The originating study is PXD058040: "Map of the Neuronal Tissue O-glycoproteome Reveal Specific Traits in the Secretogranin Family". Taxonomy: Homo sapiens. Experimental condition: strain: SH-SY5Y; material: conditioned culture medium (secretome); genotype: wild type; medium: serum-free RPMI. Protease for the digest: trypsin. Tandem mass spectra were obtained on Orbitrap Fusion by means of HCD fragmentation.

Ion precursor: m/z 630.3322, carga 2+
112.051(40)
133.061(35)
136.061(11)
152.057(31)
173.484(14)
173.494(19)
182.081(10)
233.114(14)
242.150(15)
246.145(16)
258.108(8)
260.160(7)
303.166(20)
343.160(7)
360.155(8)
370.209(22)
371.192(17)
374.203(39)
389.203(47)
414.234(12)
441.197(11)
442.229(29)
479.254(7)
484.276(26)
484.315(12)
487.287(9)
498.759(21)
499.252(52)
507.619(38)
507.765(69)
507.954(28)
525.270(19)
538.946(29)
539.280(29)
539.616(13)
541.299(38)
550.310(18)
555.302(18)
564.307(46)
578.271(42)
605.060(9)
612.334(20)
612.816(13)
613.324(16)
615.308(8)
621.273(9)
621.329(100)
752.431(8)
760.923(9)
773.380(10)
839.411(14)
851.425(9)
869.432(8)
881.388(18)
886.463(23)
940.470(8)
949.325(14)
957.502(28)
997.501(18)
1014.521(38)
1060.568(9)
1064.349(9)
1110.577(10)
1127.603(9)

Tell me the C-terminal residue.
Residue: asparagine (N).

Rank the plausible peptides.
QATKDAGTIAGLN
ID confidence: near certain
Not ruled out: none found

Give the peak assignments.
[(133.061, "y1"), (242.150, "internal IAG"), (246.145, "y2"), (303.166, "y3"), (374.203, "y4"), (479.254, "b10^2"), (487.287, "y5"), (498.759, "b11-H2O^2"), (499.252, "b11-NH3^2"), (507.765, "b11^2"), (555.302, "b12-H2O^2"), (564.307, "b12^2"), (615.308, "b6"), (621.329, "parent-H2O^2"), (773.380, "b8"), (869.432, "b9-NH3"), (886.463, "b9"), (940.470, "b10-NH3"), (957.502, "b10"), (997.501, "b11-NH3"), (1014.521, "b11"), (1060.568, "y11"), (1110.577, "b12-NH3"), (1127.603, "b12")]